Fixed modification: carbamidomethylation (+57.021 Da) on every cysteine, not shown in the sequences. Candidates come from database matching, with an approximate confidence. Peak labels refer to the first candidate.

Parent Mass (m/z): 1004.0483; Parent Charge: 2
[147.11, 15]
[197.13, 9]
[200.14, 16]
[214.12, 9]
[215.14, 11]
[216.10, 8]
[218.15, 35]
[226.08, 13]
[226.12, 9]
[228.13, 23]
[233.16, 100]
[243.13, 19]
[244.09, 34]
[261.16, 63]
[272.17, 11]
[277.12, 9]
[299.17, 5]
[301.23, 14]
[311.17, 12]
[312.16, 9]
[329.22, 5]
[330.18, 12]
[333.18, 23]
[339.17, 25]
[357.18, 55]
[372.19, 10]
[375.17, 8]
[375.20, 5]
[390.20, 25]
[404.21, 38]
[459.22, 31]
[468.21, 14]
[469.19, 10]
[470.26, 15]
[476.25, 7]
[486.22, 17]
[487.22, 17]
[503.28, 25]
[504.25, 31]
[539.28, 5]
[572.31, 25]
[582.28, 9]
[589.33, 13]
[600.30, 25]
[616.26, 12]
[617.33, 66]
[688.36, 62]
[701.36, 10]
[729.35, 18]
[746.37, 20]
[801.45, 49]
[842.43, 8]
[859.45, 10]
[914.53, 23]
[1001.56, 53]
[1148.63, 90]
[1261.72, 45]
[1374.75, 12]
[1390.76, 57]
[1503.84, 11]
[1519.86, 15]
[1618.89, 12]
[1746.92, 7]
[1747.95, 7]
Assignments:
233.16 a2
1148.63 y11
617.33 b5
261.16 b2
688.36 y7
1390.76 b12
357.18 IEN internal
1001.56 y10
801.45 y8
1261.72 y12
404.21 y4
218.15 y2
244.09 EN internal
504.25 b4
390.20 b3
600.30 b5-NH3
339.17 IEN-H2O internal
503.28 y5
333.18 y3
228.13 NL internal
914.53 y9
746.37 b6
243.13 IE internal
729.35 b6-NH3
487.22 b4-NH3
486.22 ENLE internal
200.14 y2-H2O
470.26 IENL internal
147.11 y1
589.33 a5
226.08 EN-H2O internal
1503.84 y14
215.14 IE-CO internal
372.19 b3-H2O
859.45 b7
214.12 NV internal
216.10 EN-CO internal
842.43 b7-NH3
476.25 a4
1746.92 y16
299.17 LAN internal
What it could be:
1. FIENLEIFSLLANVADAK: very strong
Chemical formula: C93H147N21O28; Mass error: +4.8 ppm; Matched intensity: 82%; Source protein: O-acetylhomoserine/O-acetylserine sulfhydrylase (Cthe_1842, A3DGI4); Species: Acetivibrio thermocellus; Neutral mass: 2006.082 Da; Stretches of unproven order: F1-I2

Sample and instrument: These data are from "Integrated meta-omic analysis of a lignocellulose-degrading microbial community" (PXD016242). Experimental condition: organism: SEM1b microbial consortium (Ruminiclostridium thermocellum, Coprothermobacter proteolyticus, Methanothermobacter thermautotrophicus and others); material: cells from culture; medium: spruce cellulose medium; time: 23 h. Protease used: trypsin. Mass spectrometer: Q Exactive. Fragmentation method: HCD.